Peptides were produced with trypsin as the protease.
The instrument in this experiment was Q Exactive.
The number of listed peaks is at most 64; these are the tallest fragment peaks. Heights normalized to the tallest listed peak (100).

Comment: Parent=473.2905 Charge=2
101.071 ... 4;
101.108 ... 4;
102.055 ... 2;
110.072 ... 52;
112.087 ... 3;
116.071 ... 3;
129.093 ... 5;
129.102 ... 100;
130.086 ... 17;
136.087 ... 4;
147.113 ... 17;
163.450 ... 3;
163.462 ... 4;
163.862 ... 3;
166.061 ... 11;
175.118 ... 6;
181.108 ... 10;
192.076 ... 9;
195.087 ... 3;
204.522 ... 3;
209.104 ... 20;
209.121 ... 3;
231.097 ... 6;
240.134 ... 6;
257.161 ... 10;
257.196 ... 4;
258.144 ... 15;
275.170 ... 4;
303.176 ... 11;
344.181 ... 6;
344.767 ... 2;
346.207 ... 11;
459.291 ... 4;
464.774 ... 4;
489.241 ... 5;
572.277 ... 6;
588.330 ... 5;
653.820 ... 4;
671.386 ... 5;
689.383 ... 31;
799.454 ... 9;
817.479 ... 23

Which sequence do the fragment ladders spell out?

The precursor is at m/z 473.2905, its charge is 2+, and its neutral mass is 944.566 Da.

The y-ion series, read from the C-terminus, with a start of 19.018 (water plus a proton):
y1 147.113: +128.095 = K
y2 275.170: +128.057 = Q
y3 346.207: +71.037 = A
y4 459.291: +113.084 = L/I
y5 588.330: +129.039 = E
y6 689.383: +101.053 = T
y7 817.479: +128.096 = K
Subtracting the last y ion from MH+: 128.09 = K

b fragments, read from the N-terminus, starting with one proton (1.007):
b2 257.196: +256.189 = possibly K + K
b ion 799.454: +542.258 = a gap, not read here
From the last b ion up to MH+ less water: 128.11 = K

So the match is KKTELAQK, and its mass works out to 944.565 Da. The ladders do not distinguish L from I.

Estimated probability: 0.99
Labelled peaks:
129.102 y1-H2O
689.383 y6
817.479 y7
147.113 y1
130.086 y1-NH3
258.144 y2-NH3
346.207 y3
257.161 y2-H2O
799.454 b7
344.181 int TEL
588.330 y5
101.071 immonium Q
459.291 y4
275.170 y2
257.196 b2
464.774 prec-NH3^2+
101.108 a1
102.055 immonium E